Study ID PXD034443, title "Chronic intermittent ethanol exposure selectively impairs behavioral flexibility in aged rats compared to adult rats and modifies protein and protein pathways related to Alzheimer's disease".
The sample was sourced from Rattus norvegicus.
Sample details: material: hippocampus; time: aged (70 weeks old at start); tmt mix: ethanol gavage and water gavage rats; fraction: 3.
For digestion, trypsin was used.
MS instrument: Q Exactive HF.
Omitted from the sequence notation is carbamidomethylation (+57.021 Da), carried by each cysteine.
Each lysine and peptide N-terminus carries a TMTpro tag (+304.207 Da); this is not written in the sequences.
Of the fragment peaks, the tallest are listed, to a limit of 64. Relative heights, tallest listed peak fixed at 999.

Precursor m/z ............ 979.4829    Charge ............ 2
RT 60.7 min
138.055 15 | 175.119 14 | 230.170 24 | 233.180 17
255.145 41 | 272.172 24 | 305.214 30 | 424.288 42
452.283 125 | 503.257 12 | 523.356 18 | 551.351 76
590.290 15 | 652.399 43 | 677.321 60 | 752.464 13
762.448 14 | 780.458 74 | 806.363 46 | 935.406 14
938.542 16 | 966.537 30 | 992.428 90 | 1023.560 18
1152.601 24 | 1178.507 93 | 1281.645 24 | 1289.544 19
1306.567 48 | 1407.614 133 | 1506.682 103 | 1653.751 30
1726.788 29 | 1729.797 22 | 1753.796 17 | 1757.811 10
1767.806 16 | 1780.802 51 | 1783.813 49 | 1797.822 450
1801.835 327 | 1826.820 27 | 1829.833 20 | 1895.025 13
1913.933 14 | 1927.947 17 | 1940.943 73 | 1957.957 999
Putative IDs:
#1 FVTQWGEESSGSSPR, probability 0.99
Mass error: +0.5 ppm
Bond coverage: 12 of 14
Protein: Peptidylglycine alpha-amidating monooxygenase (Pam, P14925)
Protein positions: 668-682
Protein's organism: Rattus norvegicus
Measured neutral mass: 1956.951 Da
Order not fixed by the main ion series: G11-S13
Annotated peaks: 175.119 is y1, 255.145 is y2-NH3, 272.172 is y2, 305.214 is intact tag, 424.288 is a1, 452.283 is b1, 503.257 is y5, 523.356 is a2, 551.351 is b2, 590.290 is y6, 652.399 is b3, 677.321 is y7, 752.464 is a4, 762.448 is b4-H2O, 780.458 is b4, 806.363 is y8, 935.406 is y9, 938.542 is a5, 966.537 is b5, 992.428 is y10, 1023.560 is b6, 1152.601 is b7, 1178.507 is y11, 1281.645 is b8, 1289.544 is y12-NH3, 1306.567 is y12, 1407.614 is y13, 1506.682 is y14, 1957.957 is prec